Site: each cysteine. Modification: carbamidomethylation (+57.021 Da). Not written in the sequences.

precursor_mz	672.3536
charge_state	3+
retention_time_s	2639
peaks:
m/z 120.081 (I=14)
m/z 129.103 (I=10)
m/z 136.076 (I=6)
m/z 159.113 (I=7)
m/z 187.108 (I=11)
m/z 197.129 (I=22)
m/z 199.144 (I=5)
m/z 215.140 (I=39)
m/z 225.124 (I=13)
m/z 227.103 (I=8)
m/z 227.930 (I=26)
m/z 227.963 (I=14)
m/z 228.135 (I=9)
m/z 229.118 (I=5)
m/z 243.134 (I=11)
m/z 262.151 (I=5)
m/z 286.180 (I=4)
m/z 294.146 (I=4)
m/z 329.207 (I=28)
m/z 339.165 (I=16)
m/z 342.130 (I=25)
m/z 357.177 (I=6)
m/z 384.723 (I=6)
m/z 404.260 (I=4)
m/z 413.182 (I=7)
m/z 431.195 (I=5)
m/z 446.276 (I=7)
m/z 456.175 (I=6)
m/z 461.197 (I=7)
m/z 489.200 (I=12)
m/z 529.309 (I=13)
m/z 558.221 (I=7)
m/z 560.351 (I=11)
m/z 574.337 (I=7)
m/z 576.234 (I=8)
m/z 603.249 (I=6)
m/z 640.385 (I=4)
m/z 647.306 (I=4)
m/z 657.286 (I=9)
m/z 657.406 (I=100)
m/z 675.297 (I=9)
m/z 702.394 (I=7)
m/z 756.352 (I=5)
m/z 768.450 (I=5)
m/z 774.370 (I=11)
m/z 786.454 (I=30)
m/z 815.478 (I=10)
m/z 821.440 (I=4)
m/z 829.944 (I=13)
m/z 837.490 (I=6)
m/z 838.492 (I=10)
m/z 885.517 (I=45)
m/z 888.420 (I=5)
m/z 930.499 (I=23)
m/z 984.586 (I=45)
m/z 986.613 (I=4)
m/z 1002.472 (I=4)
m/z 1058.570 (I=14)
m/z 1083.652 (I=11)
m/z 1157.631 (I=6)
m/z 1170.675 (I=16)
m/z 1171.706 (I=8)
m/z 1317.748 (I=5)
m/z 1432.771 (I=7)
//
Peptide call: ELNPEDFSVVVEPGVTRK (almost certain, 99%)
PTMs: none; Calculated monoisotopic mass: 2014.0371 Da; Share of listed intensity explained: 64%; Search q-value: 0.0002; Stretches of unproven order: E1-L2, P4-E5, G14-V15, T16-K18
Explained peaks: 404.260 is y3 +TRK, 560.351 is y5 +GV, 657.406 is y6 +P, 329.207 is y6²⁺, 786.454 is y7 +E, 885.517 is y8 +V, 984.586 is y9 +V, 1083.652 is y10 +V, 1170.675 is y11 +S, 1317.748 is y12 +F, 1432.771 is y13 +D, 829.944 is y15²⁺ +PE, 243.134 is b2 +EL, 357.177 is b3 +N, 129.103 is y1-H2O, 640.385 is y6-NH3, 384.723 is y7-H2O²⁺, 225.124 is b2-H2O, 339.165 is b3-H2O, 215.140 is a2, 199.144 is internal VV, 227.103 is internal PE, 228.135 is internal LN, 229.118 is internal VE, 342.130 is internal PED, 456.175 is internal NPED, 489.200 is internal PEDF, 576.234 is internal PEDFS, 675.297 is internal PEDFSV, 120.081 is immonium F
Likely also present: SVVQDLQQAISR, 2+, precursor 672.37. Ions: 187.108 is b2, 262.151 is y2, 446.276 is y4, 702.394 is y6, 815.478 is y7, 930.499 is y8, 1157.631 is y10

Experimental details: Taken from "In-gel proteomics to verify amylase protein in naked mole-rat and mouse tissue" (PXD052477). Species in the dataset: Mus musculus and Heterocephalus glaber. Proteins were subjected to digestion with trypsin. Note that the data were acquired on Orbitrap Exploris 480 with HCD fragmentation.